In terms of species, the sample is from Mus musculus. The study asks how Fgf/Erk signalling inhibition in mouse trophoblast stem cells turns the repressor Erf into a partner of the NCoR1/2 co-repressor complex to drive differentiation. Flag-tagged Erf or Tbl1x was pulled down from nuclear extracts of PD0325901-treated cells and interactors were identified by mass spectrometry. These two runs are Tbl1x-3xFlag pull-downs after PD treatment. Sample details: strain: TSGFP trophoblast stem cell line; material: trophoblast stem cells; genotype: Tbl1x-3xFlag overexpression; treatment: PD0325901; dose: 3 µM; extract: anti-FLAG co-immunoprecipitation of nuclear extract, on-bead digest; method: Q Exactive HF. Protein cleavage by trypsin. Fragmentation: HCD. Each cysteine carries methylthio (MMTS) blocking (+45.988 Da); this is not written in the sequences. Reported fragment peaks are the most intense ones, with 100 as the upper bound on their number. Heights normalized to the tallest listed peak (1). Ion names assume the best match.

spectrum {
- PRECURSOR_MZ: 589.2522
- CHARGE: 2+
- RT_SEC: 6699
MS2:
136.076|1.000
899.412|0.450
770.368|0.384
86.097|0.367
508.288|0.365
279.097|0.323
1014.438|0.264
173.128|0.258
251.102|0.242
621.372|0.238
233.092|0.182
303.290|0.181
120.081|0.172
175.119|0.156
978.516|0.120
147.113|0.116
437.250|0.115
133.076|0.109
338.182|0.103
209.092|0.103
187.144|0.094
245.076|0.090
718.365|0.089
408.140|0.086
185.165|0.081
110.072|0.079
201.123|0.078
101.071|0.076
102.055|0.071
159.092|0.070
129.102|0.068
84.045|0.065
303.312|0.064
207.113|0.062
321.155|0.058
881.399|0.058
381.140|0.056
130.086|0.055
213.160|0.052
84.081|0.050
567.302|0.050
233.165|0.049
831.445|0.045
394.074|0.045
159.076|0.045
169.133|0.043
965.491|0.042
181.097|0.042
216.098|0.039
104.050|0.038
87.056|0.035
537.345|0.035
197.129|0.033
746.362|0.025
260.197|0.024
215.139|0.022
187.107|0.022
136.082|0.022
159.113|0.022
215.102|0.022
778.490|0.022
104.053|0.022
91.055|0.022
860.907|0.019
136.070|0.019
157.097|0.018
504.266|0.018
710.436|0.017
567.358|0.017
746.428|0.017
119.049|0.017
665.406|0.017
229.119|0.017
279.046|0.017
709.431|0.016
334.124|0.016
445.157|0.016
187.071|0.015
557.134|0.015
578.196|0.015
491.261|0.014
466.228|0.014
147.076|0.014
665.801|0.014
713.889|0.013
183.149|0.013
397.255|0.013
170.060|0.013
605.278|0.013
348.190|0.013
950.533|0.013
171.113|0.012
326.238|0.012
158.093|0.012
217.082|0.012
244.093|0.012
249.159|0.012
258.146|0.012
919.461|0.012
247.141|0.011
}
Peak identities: 175.119 is y1 +R; 338.182 is y2 +Y; 437.250 is y3 +V; 508.288 is y4 +A; 621.372 is y5 +L; 770.368 is y6 +C; 899.412 is y7 +E; 1014.438 is y8 +D; 279.097 is b2 +YD; 408.140 is b3 +E; 557.134 is b4 +C; 158.093 is y1-NH3; 321.155 is y2-NH3; 491.261 is y4-NH3; 881.399 is y7-H2O; 251.102 is a2; 171.113 is internal-AV; 217.082 is internal-DE-CO; 245.076 is internal-DE; 279.046 is internal-EC; 334.124 is internal-CLA; 394.074 is internal-DEC; 84.045 is imm. E-H2O; 86.097 is imm. L/I; 102.055 is imm. E; 136.076 is imm. Y
Putative peptide: YDECLAVYR 99%
Monoisotopic mass: 1176.4944 Da | Precursor mass error: -3.8 ppm | Matched intensity: 58% | Cleavages seen: 8 of 8 | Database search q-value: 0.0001 | Source protein: Signal recognition particle subunit SRP72 (Srp72, F8VQC1) | Residues: 125-133 | Species: Mus musculus | Neutral mass: 1176.490 Da | Stretches of unproven order: none